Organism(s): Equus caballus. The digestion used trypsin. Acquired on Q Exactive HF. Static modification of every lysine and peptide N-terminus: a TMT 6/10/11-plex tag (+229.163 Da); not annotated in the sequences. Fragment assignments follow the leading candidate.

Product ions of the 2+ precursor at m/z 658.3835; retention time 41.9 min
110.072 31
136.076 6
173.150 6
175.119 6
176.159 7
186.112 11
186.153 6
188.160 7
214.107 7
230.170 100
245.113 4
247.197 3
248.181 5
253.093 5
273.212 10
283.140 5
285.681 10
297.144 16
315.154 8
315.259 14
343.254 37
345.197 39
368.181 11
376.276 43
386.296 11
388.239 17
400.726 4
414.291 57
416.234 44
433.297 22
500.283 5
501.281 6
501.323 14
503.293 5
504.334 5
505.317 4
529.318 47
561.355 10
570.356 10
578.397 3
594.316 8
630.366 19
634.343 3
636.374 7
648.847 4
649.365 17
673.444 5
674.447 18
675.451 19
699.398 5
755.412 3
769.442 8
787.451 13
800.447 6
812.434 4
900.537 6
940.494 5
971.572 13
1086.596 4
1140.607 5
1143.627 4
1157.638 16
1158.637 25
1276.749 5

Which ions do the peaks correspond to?
- 230.170: tag ion
- 529.318: b3
- 416.234: b2
- 376.276: y1
- 345.197: b1
- 388.239: a2
- 501.323: a3
- 971.572: y7
- 787.451: y5
- 561.355: y3
- 769.442: y5-H2O
- 900.537: y6
- 283.140: int PGQ
- 940.494: b7
- 504.334: y2
- 812.434: b6
- 755.412: b5

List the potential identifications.
DALEPGQK (confidence 0.98)

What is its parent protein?
Adenine phosphoribosyltransferase (APRT, F6RHD5), residues 119 to 126.

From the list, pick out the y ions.
y1, y2, y3, y5, y6 and y7.

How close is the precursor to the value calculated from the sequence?
The error is -1.9 ppm, given a calculated m/z of 658.3847.